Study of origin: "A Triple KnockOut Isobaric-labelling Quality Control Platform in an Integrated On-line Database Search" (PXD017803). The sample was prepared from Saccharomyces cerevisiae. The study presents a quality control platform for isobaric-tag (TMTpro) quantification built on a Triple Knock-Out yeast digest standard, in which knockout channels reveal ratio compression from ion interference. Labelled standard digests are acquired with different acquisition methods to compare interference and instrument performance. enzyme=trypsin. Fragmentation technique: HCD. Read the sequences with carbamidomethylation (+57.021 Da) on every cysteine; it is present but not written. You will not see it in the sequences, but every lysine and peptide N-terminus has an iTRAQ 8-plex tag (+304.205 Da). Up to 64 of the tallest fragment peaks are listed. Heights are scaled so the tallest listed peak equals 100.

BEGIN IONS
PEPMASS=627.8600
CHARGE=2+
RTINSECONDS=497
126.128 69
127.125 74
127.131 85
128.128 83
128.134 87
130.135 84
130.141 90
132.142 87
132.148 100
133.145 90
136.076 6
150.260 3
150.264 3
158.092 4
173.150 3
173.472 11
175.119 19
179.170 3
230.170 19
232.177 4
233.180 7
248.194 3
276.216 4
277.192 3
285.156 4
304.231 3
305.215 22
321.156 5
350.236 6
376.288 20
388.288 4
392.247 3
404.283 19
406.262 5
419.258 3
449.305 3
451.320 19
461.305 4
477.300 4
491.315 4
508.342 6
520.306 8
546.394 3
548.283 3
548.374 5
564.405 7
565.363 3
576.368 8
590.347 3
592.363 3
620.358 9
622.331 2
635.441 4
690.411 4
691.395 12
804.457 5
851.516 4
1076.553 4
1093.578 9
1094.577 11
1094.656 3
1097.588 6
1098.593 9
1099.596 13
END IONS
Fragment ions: immonium Y 136.08, y1-17 158.09, y1 175.12, cleaved tag 305.22, y2-17 321.16, b1 392.25, b2 520.31, y4-17 548.28, y5 622.33, b4 690.41, b5 804.46
Likeliest peptide: SQLGNLYR
Assignment confidence: 90%
Modified residues: only the fixed ones
Molecular formula: C48[13C]7H91N16[15N]O16
Error: +1.6 ppm
Organism: Saccharomyces cerevisiae
Stretches of unproven order: L6-Y7